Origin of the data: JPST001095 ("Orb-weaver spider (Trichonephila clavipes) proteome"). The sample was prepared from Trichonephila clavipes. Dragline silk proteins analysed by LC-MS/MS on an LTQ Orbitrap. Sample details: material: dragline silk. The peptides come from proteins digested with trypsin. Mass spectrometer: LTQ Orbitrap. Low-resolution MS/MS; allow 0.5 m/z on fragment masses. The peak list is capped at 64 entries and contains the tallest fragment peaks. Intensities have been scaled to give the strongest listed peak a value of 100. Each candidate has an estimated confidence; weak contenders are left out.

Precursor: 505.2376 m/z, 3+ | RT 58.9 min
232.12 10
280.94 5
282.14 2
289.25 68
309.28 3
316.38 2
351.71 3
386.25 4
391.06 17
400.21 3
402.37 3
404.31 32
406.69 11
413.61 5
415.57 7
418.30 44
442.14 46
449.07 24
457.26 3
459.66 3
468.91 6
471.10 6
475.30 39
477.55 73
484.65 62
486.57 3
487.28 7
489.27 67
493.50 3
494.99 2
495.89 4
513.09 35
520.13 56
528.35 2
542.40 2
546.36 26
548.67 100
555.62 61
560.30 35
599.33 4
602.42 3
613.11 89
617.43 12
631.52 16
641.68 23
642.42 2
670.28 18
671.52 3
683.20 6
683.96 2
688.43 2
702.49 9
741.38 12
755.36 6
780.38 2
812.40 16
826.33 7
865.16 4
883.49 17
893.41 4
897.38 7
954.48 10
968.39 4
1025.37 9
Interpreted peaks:
232.12 y2
289.25 y3
418.30 y4
489.27 y5
560.30 y6
631.52 y7
702.49 y8
351.71 y8^2+
528.35 b7
599.33 b8
741.38 b10
812.40 b11
406.69 b11^2+
883.49 b12
442.14 b12^2+
954.48 b13
477.55 b13^2+
1025.37 b14
513.09 b14^2+
548.67 b15^2+
613.11 b16^2+
641.68 b17^2+
400.21 y4-H2O
542.40 y6-H2O
468.91 b13-H2O^2+
670.28 b9 or b18^2+
Sequence: GPGGDSGAAAAAAAAEGGR
Match probability: 99%
PTMs: none; Chemical formula: C59H96N22O25; Error: -0.5 ppm; Backbone bonds with an ion: 10 of 18; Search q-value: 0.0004; Neutral mass: 1512.691 Da; Order not shown by the fragments: G1-G7, G18-R19